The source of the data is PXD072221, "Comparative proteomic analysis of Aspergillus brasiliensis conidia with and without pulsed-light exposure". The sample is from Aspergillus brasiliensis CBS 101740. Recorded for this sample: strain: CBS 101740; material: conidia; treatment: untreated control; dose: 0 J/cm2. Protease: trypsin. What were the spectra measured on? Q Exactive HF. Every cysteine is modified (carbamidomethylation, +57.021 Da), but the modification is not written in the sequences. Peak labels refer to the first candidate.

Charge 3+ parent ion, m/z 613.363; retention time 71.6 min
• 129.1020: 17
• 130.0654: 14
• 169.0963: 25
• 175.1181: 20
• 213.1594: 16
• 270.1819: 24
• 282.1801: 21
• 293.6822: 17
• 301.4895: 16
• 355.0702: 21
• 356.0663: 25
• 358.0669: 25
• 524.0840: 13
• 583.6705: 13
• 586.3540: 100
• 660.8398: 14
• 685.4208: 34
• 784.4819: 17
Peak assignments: 129.1020 a_2; 169.0963 internal-PA; 270.1819 b_3; 282.1801 internal-PAI; 293.6822 y_6++; 586.3540 y_6; 685.4208 y_7; 784.4819 y_8
Candidate: VGLIGVGSSGVQVVPAIASK (60%)
Precursor neutral mass: 1837.067 Da